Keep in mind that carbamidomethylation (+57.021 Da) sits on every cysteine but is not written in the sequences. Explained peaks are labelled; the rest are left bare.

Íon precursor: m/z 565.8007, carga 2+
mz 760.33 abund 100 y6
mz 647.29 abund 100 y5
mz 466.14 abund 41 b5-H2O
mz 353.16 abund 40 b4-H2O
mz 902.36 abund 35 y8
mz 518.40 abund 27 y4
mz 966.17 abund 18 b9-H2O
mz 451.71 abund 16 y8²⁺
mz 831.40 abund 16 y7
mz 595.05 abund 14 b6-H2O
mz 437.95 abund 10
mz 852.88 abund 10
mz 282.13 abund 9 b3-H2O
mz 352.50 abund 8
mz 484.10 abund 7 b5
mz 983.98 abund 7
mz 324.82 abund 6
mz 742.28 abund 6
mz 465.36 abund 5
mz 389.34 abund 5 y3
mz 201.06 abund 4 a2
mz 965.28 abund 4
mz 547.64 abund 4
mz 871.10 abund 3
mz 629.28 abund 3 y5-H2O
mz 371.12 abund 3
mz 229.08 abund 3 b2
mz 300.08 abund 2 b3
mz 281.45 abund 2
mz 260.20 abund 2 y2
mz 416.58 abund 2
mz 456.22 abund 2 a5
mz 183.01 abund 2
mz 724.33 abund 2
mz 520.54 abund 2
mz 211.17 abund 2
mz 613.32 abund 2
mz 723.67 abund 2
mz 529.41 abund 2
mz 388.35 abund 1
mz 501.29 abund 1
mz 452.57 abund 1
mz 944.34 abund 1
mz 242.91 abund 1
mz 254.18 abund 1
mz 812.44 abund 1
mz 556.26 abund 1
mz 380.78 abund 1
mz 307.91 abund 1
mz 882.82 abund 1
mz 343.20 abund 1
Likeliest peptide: EVAALEEEIK, probability 99%
Elemental formula: C49H83N11O19 | Mass error: +0.2 ppm | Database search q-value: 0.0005 | From protein: Os05g0548100 protein (Os05g0548100, A0A0P0WQH2) | Location: 145-154 | Stretches of unproven order: E1-V2, I9-K10

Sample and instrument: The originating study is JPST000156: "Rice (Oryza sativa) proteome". The sample material stems from Oryza sativa. Tryptic digests of cultured rice cell proteins, optionally fractionated by SCX or IEF; nanoLC-MS/MS on an LTQ Orbitrap hybrid ion trap-orbitrap. The digesting enzyme was trypsin. What were the spectra measured on? LTQ Orbitrap. Fragment m/z values are accurate only to about 0.5.